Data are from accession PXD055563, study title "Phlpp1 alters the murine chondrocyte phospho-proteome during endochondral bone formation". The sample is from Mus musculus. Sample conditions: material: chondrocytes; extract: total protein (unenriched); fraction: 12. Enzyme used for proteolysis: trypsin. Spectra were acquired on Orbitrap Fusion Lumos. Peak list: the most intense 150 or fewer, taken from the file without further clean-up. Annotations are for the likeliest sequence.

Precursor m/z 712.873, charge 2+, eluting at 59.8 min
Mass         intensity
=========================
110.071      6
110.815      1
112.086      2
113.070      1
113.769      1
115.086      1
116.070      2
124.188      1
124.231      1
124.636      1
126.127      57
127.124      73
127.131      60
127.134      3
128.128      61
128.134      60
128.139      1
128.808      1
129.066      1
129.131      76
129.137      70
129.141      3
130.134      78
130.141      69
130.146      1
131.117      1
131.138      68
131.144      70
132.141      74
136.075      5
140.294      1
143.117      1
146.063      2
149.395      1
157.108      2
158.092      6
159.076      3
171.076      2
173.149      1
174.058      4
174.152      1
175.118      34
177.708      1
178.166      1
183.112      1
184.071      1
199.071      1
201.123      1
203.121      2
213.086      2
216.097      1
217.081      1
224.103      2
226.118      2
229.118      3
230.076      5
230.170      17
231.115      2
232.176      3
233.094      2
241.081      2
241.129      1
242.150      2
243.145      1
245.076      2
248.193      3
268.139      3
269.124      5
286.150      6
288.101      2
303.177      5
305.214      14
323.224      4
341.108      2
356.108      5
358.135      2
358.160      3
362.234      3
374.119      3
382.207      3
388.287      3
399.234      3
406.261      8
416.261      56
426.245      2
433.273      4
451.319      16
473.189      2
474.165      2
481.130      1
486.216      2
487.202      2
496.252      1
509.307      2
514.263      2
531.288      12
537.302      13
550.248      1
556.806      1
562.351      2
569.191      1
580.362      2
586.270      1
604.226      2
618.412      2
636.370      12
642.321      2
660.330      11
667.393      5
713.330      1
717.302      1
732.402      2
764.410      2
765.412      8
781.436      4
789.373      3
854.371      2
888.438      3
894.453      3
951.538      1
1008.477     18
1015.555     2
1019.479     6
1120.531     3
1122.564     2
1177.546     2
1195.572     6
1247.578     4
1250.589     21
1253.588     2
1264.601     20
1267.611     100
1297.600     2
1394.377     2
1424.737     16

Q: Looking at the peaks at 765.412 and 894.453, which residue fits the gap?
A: The gap equals 129.041 and corresponds to glutamate (E), which has a residue mass of 129.043.

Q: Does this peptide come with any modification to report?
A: Yes; a TMTpro tag on the N-terminus.

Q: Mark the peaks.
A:
175.118: y1 +R
303.177: y2 +Q
416.261: y3 +L
531.288: y4 +D
660.330: y5 +E
789.373: y6 +E
888.438: y7 +V
1019.479: y8 +M
406.261: b1 +[TMTpro]-T
537.302: b2 +M
636.370: b3 +V
765.412: b4 +E
894.453: b5 +E
1122.564: b7 +DL
157.108: y1-H2O
158.092: y1-NH3
286.150: y2-NH3
399.234: y3-NH3
514.263: y4-NH3
642.321: y5-H2O
509.307: a2
1424.737: prec
356.108: int(EED-H2O)
358.160: int(VEE)
374.119: int(EED)
473.189: int(VEED)
486.216: int(EDLQ)
487.202: int(EEDL)
112.086: immonium R-NH3
305.214: tag ion
126.127: reporter ion
127.124: reporter ion
127.131: reporter ion
127.134: reporter ion
128.128: reporter ion
128.134: reporter ion
128.139: reporter ion
129.131: reporter ion
129.137: reporter ion
129.141: reporter ion
130.134: reporter ion
130.141: reporter ion
130.146: reporter ion
131.138: reporter ion
131.144: reporter ion
132.141: reporter ion

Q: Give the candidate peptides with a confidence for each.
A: [TMTpro]-TMVEEDLQR
Probability: 99%

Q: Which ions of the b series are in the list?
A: b1, b2, b3, b4, b5 and b7.

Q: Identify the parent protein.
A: Golgin subfamily A member 3 (Golga3, P55937), residues 660 to 668.